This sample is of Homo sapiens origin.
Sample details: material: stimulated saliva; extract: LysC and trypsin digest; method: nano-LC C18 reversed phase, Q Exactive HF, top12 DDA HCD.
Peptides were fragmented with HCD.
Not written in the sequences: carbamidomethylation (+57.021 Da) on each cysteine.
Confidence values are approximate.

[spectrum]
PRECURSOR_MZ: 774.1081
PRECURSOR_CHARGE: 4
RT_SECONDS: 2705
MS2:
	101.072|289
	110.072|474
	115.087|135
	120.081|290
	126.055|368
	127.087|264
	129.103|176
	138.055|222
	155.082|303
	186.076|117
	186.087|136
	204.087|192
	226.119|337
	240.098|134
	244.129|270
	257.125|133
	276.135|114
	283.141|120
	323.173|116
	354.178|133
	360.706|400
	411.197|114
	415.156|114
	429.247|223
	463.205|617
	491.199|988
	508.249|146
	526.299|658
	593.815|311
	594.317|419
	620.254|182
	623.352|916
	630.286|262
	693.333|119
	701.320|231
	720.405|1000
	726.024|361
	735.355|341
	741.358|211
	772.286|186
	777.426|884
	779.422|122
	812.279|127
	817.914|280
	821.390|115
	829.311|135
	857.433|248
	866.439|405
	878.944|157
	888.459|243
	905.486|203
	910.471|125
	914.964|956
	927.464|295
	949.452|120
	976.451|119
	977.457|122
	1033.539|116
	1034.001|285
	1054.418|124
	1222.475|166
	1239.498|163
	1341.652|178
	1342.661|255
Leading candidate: AGDGNQDDGPQQGPPQQGGQQQQGPPPPQGK
Estimated confidence: 90%
Modifications: none
Elemental formula: C126H193N43O49
Monoisotopic mass: 3092.3932 Da
Share of listed intensity explained: 37%
Observed mass: 3092.403 Da
Annotation: 720.405 y7; 623.352 y6; 777.426 y8; 526.299 y5; 360.706 y7 2+; 927.464 y18 2+; 101.072 a2; 888.459 y9-NH3; 429.247 y4; 905.486 y9; 129.103 y1-H2O; 1222.475 b13-H2O; 878.944 y17 2+; 508.249 internal-PQQGP; 354.178 internal-PQQ; 812.279 b9-H2O; 283.141 internal-GPQ; 1033.539 y10; 323.173 internal-PPQ; 415.156 b5; 411.197 internal-GPQQ